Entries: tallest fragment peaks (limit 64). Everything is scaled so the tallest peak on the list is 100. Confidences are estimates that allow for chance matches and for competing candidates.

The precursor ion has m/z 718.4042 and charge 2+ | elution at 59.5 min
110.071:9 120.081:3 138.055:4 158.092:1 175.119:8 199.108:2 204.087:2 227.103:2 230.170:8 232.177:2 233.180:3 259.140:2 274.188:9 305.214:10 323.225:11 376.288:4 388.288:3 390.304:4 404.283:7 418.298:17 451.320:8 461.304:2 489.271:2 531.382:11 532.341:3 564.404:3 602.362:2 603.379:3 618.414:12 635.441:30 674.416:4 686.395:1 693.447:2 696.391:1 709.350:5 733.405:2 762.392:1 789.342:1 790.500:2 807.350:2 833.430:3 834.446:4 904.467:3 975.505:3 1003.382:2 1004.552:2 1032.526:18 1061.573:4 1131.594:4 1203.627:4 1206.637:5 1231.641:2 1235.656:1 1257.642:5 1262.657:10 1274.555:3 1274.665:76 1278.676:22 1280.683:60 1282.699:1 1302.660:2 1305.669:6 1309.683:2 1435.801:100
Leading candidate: (tmtpro)-VGAAAC(cam)LGGVTR
Probability: 90%
Modified residues: a TMTpro tag on the N-terminus and carbamidomethylation on C6
Elemental formula: C54[13C]7H107N17[15N]2O18S
Calculated monoisotopic mass: 1434.7938 Da
Intensity explained: 33%
Peptide ends: one end was not made by the enzyme
Fragment ions: 158.092 y1-NH3 | 175.119 y1 | 259.140 y2-NH3 | 305.214 cleaved tag | 376.288 a1 | 404.283 b1 | 461.304 b2 | 532.341 b3 | 602.362 y6 | 603.379 b4 | 674.416 b5 | 762.392 y7 | 833.430 y8 | 834.446 b6 | 904.467 y9 | 975.505 y10 | 1004.552 b8 | 1032.526 y11 | 1061.573 b9 | 1435.801 prec

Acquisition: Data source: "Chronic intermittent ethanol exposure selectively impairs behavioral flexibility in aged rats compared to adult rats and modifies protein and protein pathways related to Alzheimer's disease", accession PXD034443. organism=Rattus norvegicus. The sample: material: hippocampus; time: young adult (8 weeks old at start); tmt mix: ethanol gavage and water gavage rats; fraction: 7. Protease: trypsin. Data acquired on Q Exactive HF.